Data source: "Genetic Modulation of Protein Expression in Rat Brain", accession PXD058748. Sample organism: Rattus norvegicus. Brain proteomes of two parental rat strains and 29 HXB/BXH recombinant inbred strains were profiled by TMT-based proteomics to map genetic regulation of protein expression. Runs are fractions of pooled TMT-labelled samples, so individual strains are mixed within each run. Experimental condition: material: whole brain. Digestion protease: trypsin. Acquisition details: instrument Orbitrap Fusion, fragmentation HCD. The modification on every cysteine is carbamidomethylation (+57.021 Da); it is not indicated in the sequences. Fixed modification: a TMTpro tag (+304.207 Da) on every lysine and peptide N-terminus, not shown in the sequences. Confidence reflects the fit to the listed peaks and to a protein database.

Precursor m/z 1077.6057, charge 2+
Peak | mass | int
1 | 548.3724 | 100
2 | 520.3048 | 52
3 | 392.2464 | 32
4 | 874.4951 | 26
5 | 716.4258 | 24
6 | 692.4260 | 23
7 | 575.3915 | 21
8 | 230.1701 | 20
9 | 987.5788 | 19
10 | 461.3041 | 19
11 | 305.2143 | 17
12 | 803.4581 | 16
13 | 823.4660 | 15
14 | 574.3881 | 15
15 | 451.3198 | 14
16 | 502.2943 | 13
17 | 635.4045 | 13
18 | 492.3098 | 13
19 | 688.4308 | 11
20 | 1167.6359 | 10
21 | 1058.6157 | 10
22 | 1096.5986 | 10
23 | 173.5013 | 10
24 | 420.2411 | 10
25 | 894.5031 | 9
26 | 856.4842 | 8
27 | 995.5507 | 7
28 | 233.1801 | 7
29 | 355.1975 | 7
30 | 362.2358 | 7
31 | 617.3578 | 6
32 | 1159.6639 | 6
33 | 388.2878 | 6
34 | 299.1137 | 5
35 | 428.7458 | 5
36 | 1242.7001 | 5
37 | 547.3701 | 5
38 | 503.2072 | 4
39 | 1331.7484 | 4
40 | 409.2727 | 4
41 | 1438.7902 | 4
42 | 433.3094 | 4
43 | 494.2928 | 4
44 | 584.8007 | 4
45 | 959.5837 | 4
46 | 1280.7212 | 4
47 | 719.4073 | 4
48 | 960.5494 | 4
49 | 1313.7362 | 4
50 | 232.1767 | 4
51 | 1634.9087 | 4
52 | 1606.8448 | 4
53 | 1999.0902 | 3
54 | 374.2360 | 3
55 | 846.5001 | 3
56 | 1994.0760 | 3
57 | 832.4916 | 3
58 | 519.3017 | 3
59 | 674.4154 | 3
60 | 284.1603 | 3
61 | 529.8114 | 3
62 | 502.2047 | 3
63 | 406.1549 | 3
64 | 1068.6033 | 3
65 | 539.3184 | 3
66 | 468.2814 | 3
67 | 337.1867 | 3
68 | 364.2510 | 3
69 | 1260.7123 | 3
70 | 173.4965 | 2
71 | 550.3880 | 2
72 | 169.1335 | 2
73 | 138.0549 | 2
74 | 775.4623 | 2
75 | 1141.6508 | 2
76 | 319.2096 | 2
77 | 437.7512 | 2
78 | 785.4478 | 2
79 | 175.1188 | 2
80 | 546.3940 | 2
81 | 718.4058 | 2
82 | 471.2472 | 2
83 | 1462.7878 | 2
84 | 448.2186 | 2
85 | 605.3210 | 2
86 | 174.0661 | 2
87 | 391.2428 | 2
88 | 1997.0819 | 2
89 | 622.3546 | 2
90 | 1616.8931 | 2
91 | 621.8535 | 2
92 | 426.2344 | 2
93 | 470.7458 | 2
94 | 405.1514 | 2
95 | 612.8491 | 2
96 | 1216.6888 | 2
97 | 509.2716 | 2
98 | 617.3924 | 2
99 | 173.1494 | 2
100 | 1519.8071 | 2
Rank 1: SQPVSAIATTAMGSPK
Confidence: confident
Mods: only the fixed ones | Calculated mass: 2153.2011 Da | Share of listed intensity explained: 70% | Bonds covered: 15 of 15 | Stretches of unproven order: none
Annotated peaks:
y(1) +K	451.3198
y(2) +P	548.3724
y(3) +S	635.4045
y(4) +G	692.4260
y(5) +M	823.4660
y(6) +A	894.5031
y(7) +T	995.5507
y(8) +T	1096.5986
y(9) +A	1167.6359
y(10) +I	1280.7212
y(12) +SA	1438.7902
y(14) +PV	1634.9087
b(1) +S	392.2464
b(2) +Q	520.3048
b(3) +P	617.3578
b(4) +V	716.4258
b(5) +S	803.4581
b(6) +A	874.4951
b(7) +I	987.5788
b(8) +A	1058.6157
b(9) +T	1159.6639
b(10) +T	1260.7123
b(11) +A	1331.7484
b(12) +M	1462.7878
b(13) +G	1519.8071
b(14) +S	1606.8448
y(1)-H2O	433.3094
y(3)-H2O	617.3924
y(4)-H2O	674.4154
y(14)-H2O	1616.8931
b(2)-H2O	502.2943
b(5)-H2O	785.4478
b(6)-H2O	856.4842
b(9)-H2O	1141.6508
b(10)-H2O	1242.7001
b(11)-H2O	1313.7362
a(1)	364.2510
a(2)	492.3098
a(4)	688.4308
a(5)	775.4623
a(6)	846.5001
a(7)	959.5837
precursor-H2O²⁺	1068.6033
internal-PVS	284.1603
internal-PVSA	355.1975
internal-PVSAI	468.2814
internal-PVSAIA	539.3184
whole tag	305.2143